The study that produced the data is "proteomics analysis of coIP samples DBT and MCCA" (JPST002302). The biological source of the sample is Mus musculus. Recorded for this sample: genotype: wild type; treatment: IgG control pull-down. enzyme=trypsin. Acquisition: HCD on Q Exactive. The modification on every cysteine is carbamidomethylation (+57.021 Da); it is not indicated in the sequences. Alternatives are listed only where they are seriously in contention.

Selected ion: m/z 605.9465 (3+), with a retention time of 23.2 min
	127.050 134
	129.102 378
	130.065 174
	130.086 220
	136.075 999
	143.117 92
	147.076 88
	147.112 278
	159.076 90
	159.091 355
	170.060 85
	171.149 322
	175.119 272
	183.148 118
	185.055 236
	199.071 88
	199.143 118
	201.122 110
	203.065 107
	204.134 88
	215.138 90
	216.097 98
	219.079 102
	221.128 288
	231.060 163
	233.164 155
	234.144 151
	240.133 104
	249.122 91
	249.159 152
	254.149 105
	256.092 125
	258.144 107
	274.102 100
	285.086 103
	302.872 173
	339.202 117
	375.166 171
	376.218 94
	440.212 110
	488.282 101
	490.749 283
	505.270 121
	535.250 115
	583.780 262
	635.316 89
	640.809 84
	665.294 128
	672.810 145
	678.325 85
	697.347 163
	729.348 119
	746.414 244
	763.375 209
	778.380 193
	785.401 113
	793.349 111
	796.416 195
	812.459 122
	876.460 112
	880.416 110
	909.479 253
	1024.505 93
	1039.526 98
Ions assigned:
| m/z | ion |
|---|---|
| 147.112 | y1 |
| 488.282 | y4 |
| 635.316 | y5 |
| 763.375 | y6 |
| 876.460 | y7 |
| 1039.526 | y8 |
| 231.060 | b2 |
| 129.102 | y1-H2O |
| 130.086 | y1-NH3 |
| 812.459 | y7-CH4SO |
| 203.065 | a2 |
| 136.075 | immonium Y |
Leading candidate: DDSQSMLYLQM[Oxidation]NNLK (0.99)
Modifications: oxidation on M11
Chemical formula: C75H122N20O28S2
Calculated monoisotopic mass: 1814.8179 Da
Precursor mass error: -0.1 ppm
Matched intensity: 27%
Order not shown by the fragments: S3-L7, N12-L14